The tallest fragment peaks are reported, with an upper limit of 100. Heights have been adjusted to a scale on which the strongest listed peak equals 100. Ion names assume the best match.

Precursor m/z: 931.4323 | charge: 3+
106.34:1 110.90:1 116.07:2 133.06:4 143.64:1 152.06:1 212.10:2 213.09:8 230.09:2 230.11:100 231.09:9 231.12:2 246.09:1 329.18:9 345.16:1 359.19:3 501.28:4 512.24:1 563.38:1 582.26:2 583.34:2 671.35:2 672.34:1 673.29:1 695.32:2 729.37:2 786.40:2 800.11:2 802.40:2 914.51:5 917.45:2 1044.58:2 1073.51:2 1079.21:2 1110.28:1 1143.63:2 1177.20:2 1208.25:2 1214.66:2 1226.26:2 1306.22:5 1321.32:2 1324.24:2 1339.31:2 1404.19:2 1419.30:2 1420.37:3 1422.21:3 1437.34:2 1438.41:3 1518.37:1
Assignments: 501.28 y(4), 729.37 y(6), 786.40 y(7), 1073.51 y(10), 246.09 b(2), 345.16 b(3)
Sequence: NMVTGAAQM(+15.99)DGAIIVC(+57.02)AATDGPMPQTR
Chance of being right: 0.60

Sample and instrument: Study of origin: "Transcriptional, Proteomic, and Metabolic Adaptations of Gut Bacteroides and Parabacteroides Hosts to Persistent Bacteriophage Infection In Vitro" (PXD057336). Cleaved with trypsin. Fragmentation was carried out by HCD, with Orbitrap Exploris 480 as the instrument.